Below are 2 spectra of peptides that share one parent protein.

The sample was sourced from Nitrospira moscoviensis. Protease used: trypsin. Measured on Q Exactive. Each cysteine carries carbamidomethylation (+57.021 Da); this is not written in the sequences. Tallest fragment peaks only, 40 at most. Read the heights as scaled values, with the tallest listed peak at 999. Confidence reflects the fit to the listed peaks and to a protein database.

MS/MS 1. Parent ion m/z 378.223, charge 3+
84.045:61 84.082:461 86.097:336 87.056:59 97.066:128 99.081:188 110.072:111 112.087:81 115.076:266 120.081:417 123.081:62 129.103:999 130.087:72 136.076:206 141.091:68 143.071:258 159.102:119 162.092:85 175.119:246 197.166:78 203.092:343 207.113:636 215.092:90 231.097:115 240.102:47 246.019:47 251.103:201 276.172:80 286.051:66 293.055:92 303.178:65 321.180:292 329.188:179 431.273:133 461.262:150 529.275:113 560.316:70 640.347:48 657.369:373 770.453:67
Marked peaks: 431.273 y3 +QRK | 560.316 y4 +E | 657.369 y5 +P | 329.188 y5++ | 770.453 y6 +L | 129.103 y1-H2O | 130.087 y1-NH3 | 640.347 y5-NH3 | 207.113 a2 | 84.045 Imm-E-H2O | 84.082 Imm-K-NH3 | 86.097 Imm-L/I | 112.087 Imm-R-NH3 | 120.081 Imm-F
Candidate: SFKLPEQRK (secure, 99%)

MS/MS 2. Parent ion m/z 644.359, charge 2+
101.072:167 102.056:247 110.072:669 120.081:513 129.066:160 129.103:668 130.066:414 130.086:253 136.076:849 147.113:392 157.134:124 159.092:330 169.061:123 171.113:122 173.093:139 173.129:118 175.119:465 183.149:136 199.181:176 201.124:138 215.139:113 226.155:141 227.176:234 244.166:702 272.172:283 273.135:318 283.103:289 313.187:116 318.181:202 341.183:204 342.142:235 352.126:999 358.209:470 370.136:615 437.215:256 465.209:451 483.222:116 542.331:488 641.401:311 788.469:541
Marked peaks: 147.113 y1 +K | 244.166 y2 +P | 358.209 y3 +N | 542.331 y5 +AI | 641.401 y6 +V | 788.469 y7 +F | 129.103 y1-H2O | 130.086 y1-NH3 | 226.155 y2-H2O | 341.183 y3-NH3 | 169.061 b2-NH3 | 283.103 b3-NH3 | 370.136 b4-NH3 | 483.222 b5-NH3 | 101.072 a1 | 318.181 int FVA | 120.081 Imm-F
Candidate: QGNSLFVAINPK (secure, 99%)

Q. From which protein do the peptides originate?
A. Putative periplasmic serine endoprotease DegP-like (htrA, A0A0K2GGK4).

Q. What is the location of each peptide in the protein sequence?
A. SFKLPEQRK (305-313), QGNSLFVAINPK (493-504).

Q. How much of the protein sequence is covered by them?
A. Coverage = 21/504 residues = 4%.